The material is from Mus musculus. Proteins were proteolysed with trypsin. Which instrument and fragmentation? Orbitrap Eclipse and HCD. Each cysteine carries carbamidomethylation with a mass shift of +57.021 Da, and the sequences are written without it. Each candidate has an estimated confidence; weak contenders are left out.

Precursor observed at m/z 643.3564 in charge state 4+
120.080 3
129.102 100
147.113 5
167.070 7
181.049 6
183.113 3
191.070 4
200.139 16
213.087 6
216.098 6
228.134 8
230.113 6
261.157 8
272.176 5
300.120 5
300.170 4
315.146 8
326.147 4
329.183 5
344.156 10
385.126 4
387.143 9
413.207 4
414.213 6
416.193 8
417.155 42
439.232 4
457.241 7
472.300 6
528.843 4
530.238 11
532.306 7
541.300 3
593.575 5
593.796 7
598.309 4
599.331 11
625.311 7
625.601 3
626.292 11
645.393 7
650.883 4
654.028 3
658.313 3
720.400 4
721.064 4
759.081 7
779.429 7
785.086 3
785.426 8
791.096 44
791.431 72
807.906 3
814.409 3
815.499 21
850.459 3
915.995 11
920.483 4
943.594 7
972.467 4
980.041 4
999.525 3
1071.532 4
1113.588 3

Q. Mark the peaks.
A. [(129.102, "y1-H2O"), (147.113, "y1"), (183.113, "b2-NH3"), (200.139, "b2"), (261.157, "y2"), (300.120, "internal PDS"), (329.183, "internal TLN"), (472.300, "y9++"), (528.843, "y10++"), (532.306, "y5"), (541.300, "internal PDSLK"), (593.575, "y23++++"), (625.601, "y24++++"), (645.393, "y6"), (650.883, "y12++"), (720.400, "y21+++"), (791.096, "y23+++"), (791.431, "y23+++ isotope"), (814.409, "b16++"), (815.499, "y8"), (915.995, "y18++"), (943.594, "y9"), (980.041, "y19++")]

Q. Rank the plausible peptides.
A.
  AKPDSLKGSESAVDELKGILGTLNK (very strong)